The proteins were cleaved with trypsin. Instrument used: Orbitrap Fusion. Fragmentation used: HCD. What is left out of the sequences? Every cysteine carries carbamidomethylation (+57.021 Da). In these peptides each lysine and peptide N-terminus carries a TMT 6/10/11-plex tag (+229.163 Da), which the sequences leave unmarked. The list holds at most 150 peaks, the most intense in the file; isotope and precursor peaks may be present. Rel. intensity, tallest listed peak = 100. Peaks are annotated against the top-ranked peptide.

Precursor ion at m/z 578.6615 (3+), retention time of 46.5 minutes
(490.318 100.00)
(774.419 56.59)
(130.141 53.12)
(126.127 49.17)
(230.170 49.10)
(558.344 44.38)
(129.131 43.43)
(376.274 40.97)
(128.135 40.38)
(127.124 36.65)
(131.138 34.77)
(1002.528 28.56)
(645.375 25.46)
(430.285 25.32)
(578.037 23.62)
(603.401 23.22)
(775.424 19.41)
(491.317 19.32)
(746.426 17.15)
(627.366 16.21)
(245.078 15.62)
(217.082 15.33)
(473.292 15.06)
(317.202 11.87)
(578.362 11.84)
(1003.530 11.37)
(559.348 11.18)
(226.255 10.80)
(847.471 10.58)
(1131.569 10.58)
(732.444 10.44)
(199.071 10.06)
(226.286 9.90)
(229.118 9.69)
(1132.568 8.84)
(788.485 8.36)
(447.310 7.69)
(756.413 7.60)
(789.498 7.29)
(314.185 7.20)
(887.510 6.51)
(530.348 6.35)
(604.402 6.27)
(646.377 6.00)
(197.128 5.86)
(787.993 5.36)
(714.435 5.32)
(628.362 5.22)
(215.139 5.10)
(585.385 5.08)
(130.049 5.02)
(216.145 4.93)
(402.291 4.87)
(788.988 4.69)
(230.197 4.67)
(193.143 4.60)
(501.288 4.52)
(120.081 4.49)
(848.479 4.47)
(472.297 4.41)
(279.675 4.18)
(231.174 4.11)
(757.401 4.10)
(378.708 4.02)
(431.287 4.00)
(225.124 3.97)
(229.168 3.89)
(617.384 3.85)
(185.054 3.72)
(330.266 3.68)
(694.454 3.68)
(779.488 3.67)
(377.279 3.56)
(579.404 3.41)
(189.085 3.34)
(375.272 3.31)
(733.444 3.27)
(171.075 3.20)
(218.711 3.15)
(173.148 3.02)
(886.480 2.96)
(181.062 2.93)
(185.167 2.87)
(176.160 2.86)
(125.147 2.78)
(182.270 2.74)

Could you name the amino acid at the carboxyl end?
K (lysine).

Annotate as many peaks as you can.
376.274 (y_1) | 490.318 (y_2) | 603.401 (y_3) | 732.444 (y_4) | 847.471 (y_5) | 317.202 (b_1) | 430.285 (b_2) | 558.344 (b_3) | 645.375 (b_4) | 774.419 (b_5) | 887.510 (b_6) | 1002.528 (b_7) | 1131.569 (b_8) | 473.292 (y_2-NH3) | 714.435 (y_4-H2O) | 627.366 (b_4-H2O) | 756.413 (b_5-H2O) | 402.291 (a_2) | 530.348 (a_3) | 617.384 (a_4) | 746.426 (a_5) | 189.085 (SE-CO internal) | 199.071 (SE-H2O internal) | 217.082 (SE internal) | 229.118 (LD internal) | 245.078 (DE internal) | 230.170 (tag ion) | 126.127 (reporter ion) | 127.124 (reporter ion) | 128.135 (reporter ion) | 129.131 (reporter ion) | 130.141 (reporter ion) | 131.138 (reporter ion) | 231.174 (tag ion isotope) | 377.279 (y_1 isotope) | 431.287 (b_2 isotope) | 491.317 (y_2 isotope) | 559.348 (b_3 isotope) | 604.402 (y_3 isotope) | 646.377 (b_4 isotope) | 733.444 (y_4 isotope) | 775.424 (b_5 isotope) | 848.479 (y_5 isotope) | 1003.530 (b_7 isotope) | 1132.568 (b_8 isotope)

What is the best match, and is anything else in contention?
SLQSELDEINK - 0.99

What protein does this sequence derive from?
Occludin (OCLN, Q16625), residues 445 to 455.

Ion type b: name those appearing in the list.
b1, b2, b3, b4, b5, b6, b7 and b8.